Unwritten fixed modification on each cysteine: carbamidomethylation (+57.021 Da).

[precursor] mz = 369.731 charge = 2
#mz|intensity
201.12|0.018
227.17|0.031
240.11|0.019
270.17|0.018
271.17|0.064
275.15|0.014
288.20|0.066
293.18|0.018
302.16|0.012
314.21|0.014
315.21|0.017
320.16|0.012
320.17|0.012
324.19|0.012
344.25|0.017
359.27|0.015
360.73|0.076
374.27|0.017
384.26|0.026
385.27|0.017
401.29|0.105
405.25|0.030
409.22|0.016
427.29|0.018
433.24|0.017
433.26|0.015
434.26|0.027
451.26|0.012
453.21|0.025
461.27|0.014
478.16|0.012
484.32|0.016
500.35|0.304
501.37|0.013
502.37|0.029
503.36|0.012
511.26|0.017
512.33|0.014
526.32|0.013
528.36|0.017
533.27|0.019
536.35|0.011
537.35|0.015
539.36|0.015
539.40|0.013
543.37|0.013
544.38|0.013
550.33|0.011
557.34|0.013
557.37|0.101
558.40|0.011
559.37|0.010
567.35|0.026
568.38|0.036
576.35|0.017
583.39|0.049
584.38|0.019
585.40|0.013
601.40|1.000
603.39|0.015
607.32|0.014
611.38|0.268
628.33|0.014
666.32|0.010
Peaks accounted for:
374.27,y3+ +VKK
544.38,y5+ +GL
601.40,y6+ +G
584.38,y6-NH3+
360.73,precursor-H2O++
Proposed peptides:
1. HGGLVKK, probability 65%
Observed mass: 737.447 Da

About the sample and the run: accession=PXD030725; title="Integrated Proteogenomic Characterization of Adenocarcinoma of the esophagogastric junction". Source organism: Homo sapiens. Sample conditions: material: esophagogastric junction tissue. Proteins were proteolysed with trypsin. Acquisition was done on autoflex.